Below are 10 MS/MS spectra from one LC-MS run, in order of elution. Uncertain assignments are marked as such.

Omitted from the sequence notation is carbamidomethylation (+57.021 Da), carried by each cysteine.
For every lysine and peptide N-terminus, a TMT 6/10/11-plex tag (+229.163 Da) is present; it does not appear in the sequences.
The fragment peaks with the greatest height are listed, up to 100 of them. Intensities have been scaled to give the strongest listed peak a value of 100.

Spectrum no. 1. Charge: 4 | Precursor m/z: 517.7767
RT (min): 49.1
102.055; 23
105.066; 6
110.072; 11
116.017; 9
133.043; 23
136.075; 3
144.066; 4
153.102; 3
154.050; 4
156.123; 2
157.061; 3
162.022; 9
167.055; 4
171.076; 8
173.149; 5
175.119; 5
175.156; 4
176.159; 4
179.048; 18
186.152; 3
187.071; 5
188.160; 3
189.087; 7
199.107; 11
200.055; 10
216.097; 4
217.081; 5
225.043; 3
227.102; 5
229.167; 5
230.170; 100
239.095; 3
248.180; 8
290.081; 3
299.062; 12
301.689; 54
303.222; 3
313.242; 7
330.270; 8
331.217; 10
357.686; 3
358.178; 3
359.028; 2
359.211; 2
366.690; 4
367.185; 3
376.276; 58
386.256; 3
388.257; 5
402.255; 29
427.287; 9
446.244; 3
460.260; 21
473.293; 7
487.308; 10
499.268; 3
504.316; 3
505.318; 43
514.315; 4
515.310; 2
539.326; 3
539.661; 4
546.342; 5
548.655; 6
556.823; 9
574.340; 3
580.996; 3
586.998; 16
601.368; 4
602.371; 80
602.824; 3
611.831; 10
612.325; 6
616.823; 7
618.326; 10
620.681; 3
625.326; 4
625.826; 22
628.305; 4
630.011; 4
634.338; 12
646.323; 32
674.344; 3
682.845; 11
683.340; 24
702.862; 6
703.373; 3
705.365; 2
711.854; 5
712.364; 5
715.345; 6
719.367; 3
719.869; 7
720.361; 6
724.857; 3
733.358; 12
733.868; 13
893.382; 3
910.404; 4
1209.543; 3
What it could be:
1) TEGESCKN(deam)TPEK (probable, 90%)
Elemental formula: C78[13C]12H149N18[15N]3O31S; Precursor error: +0.7 ppm
Ions assigned: immonium E at 102.06, immonium C(cam) at 133.04, internal EG at 187.07, internal ES-CO at 189.09, internal TP at 199.11, internal ES at 217.08, internal PE at 227.10, intact tag at 230.17, y3²⁺ at 301.69, a1 at 303.22, b1 at 331.22, y1 at 376.28, b2 at 460.26, internal KN(deam) at 473.29, y2-H2O at 487.31, b3-H2O at 499.27, y2 at 505.32, internal KN(deam)T at 574.34, y3 at 602.37, b7-H2O²⁺ at 616.82, a4 at 618.33, b7²⁺ at 625.83, b4 at 646.32, b8²⁺ at 683.34, y8-NH3²⁺ at 703.37, a5 at 705.37, b5-H2O at 715.35, b9-H2O²⁺ at 724.86, b5 at 733.36, b9²⁺ at 733.87, b6 at 893.38

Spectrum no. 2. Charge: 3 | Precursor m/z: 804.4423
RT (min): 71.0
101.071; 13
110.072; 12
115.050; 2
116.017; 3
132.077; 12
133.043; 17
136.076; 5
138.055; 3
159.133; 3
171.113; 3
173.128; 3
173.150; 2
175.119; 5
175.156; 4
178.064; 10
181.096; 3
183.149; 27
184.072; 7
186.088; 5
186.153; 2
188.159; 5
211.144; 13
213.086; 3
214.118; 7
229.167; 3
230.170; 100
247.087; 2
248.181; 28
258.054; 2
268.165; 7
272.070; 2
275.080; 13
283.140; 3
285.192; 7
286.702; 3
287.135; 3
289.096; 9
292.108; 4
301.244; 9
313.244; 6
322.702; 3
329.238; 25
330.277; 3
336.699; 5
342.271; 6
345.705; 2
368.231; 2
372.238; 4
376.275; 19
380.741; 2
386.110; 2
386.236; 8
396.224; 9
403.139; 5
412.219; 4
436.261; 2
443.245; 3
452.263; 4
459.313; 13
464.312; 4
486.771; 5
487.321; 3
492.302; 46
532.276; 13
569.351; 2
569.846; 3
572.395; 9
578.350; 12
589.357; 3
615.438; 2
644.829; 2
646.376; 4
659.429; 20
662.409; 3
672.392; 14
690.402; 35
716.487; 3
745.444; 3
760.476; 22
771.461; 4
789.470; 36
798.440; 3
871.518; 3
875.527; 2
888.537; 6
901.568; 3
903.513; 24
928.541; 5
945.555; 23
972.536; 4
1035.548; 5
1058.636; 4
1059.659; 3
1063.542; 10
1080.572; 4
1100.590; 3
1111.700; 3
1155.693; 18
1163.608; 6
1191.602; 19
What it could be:
1) VYPTVNCQPLGQTSLM(ox)K picked at isotope +1 (probable, 90%)
Elemental formula: C100[13C]8H178N24[15N]2O31S2
Ions assigned: immonium Q at 101.07, immonium C(cam) at 133.04, immonium Y at 136.08, intact tag at 230.17, internal PLG at 268.17, internal GQT at 287.14, a1 at 301.24, b1 at 329.24, y1 at 376.28, internal QPLG at 396.22, internal NCQ at 403.14, internal PTVN at 412.22, y2-CH4SO at 459.31, a2 at 464.31, b2 at 492.30, y3-CH4SO at 572.40, b3 at 589.36, y4-CH4SO at 659.43, a4 at 662.41, b4-H2O at 672.39, b4 at 690.40, y5-CH4SO at 760.48, b5-H2O at 771.46, b5 at 789.47, y6-CH4SO at 888.54, b6 at 903.51, y7-CH4SO at 945.56, a7 at 1035.55, y8-CH4SO at 1058.64, b7 at 1063.54, y9-CH4SO at 1155.69, a8 at 1163.61, b8 at 1191.60

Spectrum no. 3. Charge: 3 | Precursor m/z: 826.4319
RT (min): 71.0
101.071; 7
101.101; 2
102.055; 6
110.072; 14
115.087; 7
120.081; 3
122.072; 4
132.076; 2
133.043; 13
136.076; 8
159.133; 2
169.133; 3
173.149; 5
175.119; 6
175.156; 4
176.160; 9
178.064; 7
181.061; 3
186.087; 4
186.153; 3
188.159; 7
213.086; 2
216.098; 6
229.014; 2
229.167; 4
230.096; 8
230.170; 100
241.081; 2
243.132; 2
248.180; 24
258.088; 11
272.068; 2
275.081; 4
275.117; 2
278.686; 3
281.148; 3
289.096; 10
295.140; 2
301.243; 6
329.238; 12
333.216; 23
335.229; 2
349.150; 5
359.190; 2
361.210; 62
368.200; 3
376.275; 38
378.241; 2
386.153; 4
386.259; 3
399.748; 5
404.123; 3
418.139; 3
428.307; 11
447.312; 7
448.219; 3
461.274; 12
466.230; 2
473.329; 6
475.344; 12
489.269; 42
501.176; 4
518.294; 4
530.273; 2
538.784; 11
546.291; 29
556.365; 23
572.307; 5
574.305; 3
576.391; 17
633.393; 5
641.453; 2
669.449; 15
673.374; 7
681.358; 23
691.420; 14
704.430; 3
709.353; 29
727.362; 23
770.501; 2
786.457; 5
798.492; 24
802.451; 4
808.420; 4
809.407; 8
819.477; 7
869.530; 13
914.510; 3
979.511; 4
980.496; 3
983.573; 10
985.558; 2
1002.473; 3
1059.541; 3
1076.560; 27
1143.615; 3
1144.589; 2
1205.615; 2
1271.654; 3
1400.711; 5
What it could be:
1) VVQLEANCQEPCQDTVK picked at isotope +1 (probable, 90%)
Elemental formula: C98[13C]8H176N26[15N]2O35S2
Ions assigned: immonium Q at 101.07, immonium E at 102.06, immonium C(cam) at 133.04, intact tag at 230.17, a1 at 301.24, b1 at 329.24, y1 at 376.28, internal CQD at 404.12, internal CQE at 418.14, b2 at 428.31, y2 at 475.34, internal PCQD at 501.18, y7-NH3²⁺ at 530.27, y7²⁺ at 538.78, b3 at 556.37, y3 at 576.39, a4 at 641.45, b4 at 669.45, y4 at 691.42, a5 at 770.50, b5 at 798.49, y5-NH3 at 802.45, y5 at 819.48, b6 at 869.53, y6 at 979.51, b7 at 983.57, y7-NH3 at 1059.54, y7 at 1076.56, b9 at 1271.65, b10 at 1400.71

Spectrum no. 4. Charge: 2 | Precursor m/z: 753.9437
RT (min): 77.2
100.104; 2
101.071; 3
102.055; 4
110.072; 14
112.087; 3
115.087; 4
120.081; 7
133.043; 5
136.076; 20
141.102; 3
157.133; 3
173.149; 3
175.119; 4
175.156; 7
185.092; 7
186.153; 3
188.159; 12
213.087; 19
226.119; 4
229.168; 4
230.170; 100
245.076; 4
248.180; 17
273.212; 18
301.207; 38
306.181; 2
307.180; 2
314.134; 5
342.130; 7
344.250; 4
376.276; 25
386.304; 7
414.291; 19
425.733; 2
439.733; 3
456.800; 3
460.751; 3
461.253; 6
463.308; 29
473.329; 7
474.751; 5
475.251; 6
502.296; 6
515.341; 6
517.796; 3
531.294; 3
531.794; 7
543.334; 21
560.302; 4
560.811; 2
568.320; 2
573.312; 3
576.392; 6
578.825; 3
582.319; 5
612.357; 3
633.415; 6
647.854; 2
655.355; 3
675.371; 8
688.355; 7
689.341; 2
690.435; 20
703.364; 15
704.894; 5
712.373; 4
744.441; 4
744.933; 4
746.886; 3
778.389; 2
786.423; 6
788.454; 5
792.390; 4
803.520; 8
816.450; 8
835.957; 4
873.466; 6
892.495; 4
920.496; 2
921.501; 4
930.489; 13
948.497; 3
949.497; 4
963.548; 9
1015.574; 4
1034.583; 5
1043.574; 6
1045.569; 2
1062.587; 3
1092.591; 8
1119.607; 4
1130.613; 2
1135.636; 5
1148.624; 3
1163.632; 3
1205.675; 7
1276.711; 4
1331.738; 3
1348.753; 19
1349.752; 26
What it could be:
1) LAECIGKTR picked at isotope +1 (probable, 90%)
Elemental formula: C59[13C]8H118N16[15N]2O18S
Ions assigned: immonium E at 102.06, immonium R-NH3 at 112.09, immonium C(cam) at 133.04, y1 at 175.12, intact tag at 230.17, a2 at 386.30, b2 at 414.29, a3 at 515.34, b3 at 543.33, y8-H2O²⁺ at 573.31, y8²⁺ at 582.32, y3 at 633.42, y4 at 690.44, b4 at 703.36, precursor-H2O²⁺ at 744.44, precursor-NH3²⁺ at 744.93, y5 at 803.52, b5 at 816.45, b6 at 873.47, y6 at 963.55, y7 at 1092.59, y8 at 1163.63

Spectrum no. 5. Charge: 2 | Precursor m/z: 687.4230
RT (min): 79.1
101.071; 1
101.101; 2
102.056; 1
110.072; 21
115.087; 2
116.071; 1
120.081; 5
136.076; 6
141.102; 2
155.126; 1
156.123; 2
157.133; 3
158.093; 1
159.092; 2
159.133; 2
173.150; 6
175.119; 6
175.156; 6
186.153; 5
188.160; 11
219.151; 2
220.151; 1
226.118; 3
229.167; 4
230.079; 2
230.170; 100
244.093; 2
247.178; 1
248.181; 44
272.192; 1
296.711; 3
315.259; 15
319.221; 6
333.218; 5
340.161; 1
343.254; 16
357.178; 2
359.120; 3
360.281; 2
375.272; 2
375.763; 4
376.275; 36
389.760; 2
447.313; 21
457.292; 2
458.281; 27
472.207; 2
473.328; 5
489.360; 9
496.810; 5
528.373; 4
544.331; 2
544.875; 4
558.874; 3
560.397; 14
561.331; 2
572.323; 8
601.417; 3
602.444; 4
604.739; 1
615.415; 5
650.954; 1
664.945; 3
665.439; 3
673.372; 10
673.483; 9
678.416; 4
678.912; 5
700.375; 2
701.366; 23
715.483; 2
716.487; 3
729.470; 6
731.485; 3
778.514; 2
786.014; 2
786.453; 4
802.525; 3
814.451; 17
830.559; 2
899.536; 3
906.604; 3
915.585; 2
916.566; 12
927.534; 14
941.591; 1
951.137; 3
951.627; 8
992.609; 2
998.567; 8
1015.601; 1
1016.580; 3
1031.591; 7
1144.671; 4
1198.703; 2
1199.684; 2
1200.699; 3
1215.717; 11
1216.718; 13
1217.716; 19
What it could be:
1) LN(deam)NELLAK (secure, 99%)
Elemental formula: C56[13C]8H110N12[15N]2O18; Precursor error: -1.2 ppm
Ions assigned: immonium E at 102.06, intact tag at 230.17, a1 at 315.26, b1 at 343.25, internal NEL at 357.18, internal N(deam)NE at 359.12, y1 at 376.28, y2 at 447.31, b2 at 458.28, internal N(deam)NEL at 472.21, a3 at 544.33, y3 at 560.40, b3 at 572.32, a4 at 673.37, y4 at 673.48, precursor-H2O²⁺ at 678.42, precursor-NH3²⁺ at 678.91, b4 at 701.37, a5 at 786.45, y5 at 802.53, b5 at 814.45, y6-NH3 at 899.54, y6 at 916.57, b6 at 927.53, b7 at 998.57, y7 at 1031.59

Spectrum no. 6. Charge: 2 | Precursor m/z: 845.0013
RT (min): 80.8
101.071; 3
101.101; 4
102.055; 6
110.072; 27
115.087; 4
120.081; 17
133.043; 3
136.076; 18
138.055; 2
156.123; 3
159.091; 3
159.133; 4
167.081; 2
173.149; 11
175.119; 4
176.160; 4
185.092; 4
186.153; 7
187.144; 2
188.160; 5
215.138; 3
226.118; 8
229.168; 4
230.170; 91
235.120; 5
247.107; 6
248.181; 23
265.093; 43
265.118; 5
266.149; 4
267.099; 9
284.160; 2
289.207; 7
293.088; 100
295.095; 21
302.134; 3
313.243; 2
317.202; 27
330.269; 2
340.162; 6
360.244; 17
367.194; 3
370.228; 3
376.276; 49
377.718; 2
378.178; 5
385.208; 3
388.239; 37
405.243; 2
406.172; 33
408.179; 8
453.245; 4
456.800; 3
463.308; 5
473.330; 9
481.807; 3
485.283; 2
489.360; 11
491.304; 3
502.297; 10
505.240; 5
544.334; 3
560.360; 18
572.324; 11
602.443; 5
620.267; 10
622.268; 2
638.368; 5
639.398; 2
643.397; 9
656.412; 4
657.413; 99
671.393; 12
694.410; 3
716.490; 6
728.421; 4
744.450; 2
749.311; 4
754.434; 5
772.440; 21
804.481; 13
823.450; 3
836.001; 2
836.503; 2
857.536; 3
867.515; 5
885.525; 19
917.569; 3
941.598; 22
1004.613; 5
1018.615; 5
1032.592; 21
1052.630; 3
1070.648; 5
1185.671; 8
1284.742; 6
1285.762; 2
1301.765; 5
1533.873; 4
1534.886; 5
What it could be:
1) SAPSVTLFPPSK (favoured, 70%)
2) SPASVTLFPPSK (outside chance, 5%)
Two adjacent residues could be the other way round.
Ions assigned for the first candidate: immonium F at 120.08, intact tag at 230.17, internal PSV-H2O at 266.15, internal PSV at 284.16, a1 at 289.21, b1 at 317.20, a2 at 360.24, b2-H2O at 370.23, y1 at 376.28, internal PSVT at 385.21, b2 at 388.24, y2 at 463.31, y3 at 560.36, b4 at 572.32, y4-H2O at 639.40, a5 at 643.40, y4 at 657.41, b5 at 671.39, a6 at 744.45, b6-H2O at 754.43, b6 at 772.44, y5 at 804.48, precursor-H2O²⁺ at 836.00, precursor-H2O²⁺ 13C at 836.50, b7-H2O at 867.52, b7 at 885.53, y6 at 917.57, y7 at 1018.62, b8 at 1032.59, y10-NH3 at 1284.74, y10 at 1301.77

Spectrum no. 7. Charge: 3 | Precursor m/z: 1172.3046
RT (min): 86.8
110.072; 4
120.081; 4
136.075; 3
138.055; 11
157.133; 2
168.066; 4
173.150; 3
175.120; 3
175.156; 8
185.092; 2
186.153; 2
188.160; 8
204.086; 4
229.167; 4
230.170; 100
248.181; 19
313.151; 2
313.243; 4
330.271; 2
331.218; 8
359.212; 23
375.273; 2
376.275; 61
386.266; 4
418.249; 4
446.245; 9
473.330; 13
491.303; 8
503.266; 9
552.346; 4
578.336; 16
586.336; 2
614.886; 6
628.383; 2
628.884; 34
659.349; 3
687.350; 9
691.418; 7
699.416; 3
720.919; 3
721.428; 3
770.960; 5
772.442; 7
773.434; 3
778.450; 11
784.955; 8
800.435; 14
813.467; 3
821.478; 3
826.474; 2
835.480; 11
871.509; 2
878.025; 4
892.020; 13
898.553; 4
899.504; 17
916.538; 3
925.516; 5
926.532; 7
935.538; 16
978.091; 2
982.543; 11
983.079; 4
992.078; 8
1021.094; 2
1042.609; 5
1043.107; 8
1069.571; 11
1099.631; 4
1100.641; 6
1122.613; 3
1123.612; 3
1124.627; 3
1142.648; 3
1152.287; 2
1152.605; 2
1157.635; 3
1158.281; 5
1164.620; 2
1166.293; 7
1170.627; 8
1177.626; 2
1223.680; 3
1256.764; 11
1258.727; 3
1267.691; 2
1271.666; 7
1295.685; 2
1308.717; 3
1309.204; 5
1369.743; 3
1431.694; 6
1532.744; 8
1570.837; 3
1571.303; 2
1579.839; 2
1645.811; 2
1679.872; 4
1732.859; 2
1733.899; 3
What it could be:
1) ESGPSLVKPSQTLSLTCTTSGFSLSDK (favoured, 75%)
Ions assigned: immonium F at 120.08, internal PS at 185.09, intact tag at 230.17, internal PSQ at 313.15, a1 at 331.22, b1 at 359.21, y1 at 376.28, a2 at 418.25, b2 at 446.25, y2 at 491.30, b3 at 503.27, y3 at 578.34, b8²⁺ at 628.88, b5 at 687.35, y4 at 691.42, b10²⁺ at 720.92, a6 at 772.44, y5 at 778.45, b11²⁺ at 784.96, b6 at 800.44, b12-H2O²⁺ at 826.47, b12²⁺ at 835.48, a7 at 871.51, b13²⁺ at 892.02, b7 at 899.50, y6 at 925.52, b14-H2O²⁺ at 926.53, b14²⁺ at 935.54, y7 at 982.54, b15-H2O²⁺ at 983.08, b15²⁺ at 992.08, b16²⁺ at 1042.61, b16²⁺ 13C at 1043.11, y8 at 1069.57, b17²⁺ at 1122.61, y9-H2O at 1152.61, b18-NH3²⁺ at 1164.62, precursor-H2O³⁺ at 1166.29, y9 at 1170.63, b8 at 1256.76, y10 at 1271.67, b21²⁺ at 1295.69, y11 at 1431.69, y12 at 1532.74, y14 at 1732.86

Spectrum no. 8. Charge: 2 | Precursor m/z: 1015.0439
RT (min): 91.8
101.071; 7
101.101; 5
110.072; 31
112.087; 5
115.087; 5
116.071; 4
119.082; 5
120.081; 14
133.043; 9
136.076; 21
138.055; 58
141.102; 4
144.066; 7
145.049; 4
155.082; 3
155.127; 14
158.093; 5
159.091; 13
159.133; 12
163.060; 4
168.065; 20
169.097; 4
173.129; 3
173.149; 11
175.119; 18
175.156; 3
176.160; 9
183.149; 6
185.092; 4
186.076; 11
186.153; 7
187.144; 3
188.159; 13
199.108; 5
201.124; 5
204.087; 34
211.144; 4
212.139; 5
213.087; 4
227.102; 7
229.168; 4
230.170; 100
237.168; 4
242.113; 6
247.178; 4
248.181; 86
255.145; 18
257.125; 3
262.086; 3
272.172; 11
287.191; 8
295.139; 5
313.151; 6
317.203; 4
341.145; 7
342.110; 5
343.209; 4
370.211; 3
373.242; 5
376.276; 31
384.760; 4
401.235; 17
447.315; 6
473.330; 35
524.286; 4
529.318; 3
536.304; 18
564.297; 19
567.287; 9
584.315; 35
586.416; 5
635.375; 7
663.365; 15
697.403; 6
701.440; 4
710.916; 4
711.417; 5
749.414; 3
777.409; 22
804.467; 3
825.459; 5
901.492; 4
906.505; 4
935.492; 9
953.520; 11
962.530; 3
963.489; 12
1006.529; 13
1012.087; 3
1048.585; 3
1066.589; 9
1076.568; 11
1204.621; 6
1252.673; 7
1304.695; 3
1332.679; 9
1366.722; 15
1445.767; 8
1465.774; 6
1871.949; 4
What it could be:
1) GNYVNWLQQIPGSAPR (favoured, 75%)
Ions assigned: immonium Q at 101.07, immonium R-NH3 at 112.09, immonium Y at 136.08, y1-NH3 at 158.09, immonium W at 159.09, y1 at 175.12, intact tag at 230.17, internal PGS at 242.11, y2-NH3 at 255.15, y2 at 272.17, b1 at 287.19, internal PGSA at 313.15, y3 at 343.21, internal LQQ at 370.21, a2 at 373.24, b2 at 401.24, a3 at 536.30, b3 at 564.30, y6-NH3 at 567.29, y6 at 584.32, a4 at 635.38, b4 at 663.37, y7 at 697.40, a5 at 749.41, b5 at 777.41, y8 at 825.46, y9-H2O at 935.49, y9 at 953.52, b6 at 963.49, precursor-NH3²⁺ at 1006.53, y10-H2O at 1048.59, y10 at 1066.59, b7 at 1076.57, b8 at 1204.62, y11 at 1252.67, a9 at 1304.70, b9 at 1332.68, y12 at 1366.72, b10 at 1445.77, y13 at 1465.77

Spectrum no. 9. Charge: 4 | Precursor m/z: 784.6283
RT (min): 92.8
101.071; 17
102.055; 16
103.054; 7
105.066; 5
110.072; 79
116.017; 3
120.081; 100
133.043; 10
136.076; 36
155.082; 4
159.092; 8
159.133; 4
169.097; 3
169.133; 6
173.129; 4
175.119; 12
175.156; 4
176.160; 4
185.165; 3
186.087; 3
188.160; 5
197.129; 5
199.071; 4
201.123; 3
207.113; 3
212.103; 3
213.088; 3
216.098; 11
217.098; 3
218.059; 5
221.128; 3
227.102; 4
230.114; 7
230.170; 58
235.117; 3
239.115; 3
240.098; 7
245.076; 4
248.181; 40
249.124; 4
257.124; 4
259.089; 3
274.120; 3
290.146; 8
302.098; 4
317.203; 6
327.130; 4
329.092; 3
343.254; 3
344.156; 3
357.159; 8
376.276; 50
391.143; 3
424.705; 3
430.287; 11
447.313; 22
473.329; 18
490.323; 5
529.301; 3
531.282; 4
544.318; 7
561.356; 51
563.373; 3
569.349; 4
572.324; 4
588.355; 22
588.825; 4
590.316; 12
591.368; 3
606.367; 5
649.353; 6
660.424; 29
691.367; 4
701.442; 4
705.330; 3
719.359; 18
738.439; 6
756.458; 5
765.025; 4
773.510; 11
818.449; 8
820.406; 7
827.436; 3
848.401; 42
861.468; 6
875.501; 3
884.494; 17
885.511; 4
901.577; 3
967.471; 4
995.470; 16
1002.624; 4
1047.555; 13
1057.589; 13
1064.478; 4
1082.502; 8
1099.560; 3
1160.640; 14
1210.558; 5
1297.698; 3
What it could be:
1) SICEEFSQQADDEGCFTQLVNAK picked at isotope +1 (secure, 99%)
Elemental formula: C127[13C]8H210N32[15N]2O47S2
Ions assigned: immonium Q at 101.07, immonium E at 102.06, immonium F at 120.08, immonium C(cam) at 133.04, intact tag at 230.17, internal ADD at 302.10, b1 at 317.20, internal SQQ at 344.16, y1 at 376.28, b2 at 430.29, y2 at 447.31, y3 at 561.36, b3 at 590.32, y4 at 660.42, a4 at 691.37, y22⁴⁺ at 705.33, b4 at 719.36, y5 at 773.51, a5 at 820.41, b5 at 848.40, a6 at 967.47, b6 at 995.47, b7 at 1082.50, b8 at 1210.56

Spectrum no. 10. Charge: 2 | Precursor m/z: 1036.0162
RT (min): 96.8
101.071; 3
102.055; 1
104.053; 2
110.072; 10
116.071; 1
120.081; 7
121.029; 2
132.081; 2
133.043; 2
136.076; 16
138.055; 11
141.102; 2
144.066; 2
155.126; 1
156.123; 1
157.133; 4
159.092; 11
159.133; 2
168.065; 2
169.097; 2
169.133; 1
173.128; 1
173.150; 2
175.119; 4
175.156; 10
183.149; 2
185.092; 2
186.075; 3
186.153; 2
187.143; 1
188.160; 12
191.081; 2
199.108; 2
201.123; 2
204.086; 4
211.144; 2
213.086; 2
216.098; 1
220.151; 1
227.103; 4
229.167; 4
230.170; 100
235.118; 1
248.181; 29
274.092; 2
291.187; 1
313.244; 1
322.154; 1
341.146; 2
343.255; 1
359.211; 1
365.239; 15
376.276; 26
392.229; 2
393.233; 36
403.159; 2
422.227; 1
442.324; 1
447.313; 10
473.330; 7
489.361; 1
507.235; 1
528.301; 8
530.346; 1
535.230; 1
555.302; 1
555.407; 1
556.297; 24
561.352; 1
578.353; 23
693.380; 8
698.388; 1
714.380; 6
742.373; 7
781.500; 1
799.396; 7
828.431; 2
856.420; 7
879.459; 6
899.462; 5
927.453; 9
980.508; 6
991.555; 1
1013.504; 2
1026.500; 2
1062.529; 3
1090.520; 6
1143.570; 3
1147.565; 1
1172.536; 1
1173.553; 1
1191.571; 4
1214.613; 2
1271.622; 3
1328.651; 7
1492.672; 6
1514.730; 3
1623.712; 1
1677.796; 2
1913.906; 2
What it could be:
1) YYWGGAYTWDMAK picked at isotope +1 (secure, 99%)
Elemental formula: C94[13C]8H138N18[15N]2O24S
Ions assigned: immonium M at 104.05, immonium Y at 136.08, immonium W at 159.09, intact tag at 230.17, a1 at 365.24, y1 at 376.28, b1 at 393.23, internal TWD at 403.16, y2 at 447.31, a2 at 528.30, b2 at 556.30, y3 at 578.35, y4 at 693.38, a3 at 714.38, b3 at 742.37, b4 at 799.40, b5 at 856.42, y5 at 879.46, a6 at 899.46, b6 at 927.45, y6 at 980.51, precursor-H2O²⁺ at 1026.50, a7 at 1062.53, b7 at 1090.52, y7 at 1143.57, b8-H2O at 1173.55, b8 at 1191.57, y8 at 1214.61, y9 at 1271.62, y10 at 1328.65, b10 at 1492.67, y11 at 1514.73, b11 at 1623.71, y12 at 1677.80

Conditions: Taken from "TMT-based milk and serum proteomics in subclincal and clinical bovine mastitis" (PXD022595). The sample originates from Bos taurus. Sample details: material: serum. The digest was prepared with trypsin. Instrument = Q Exactive.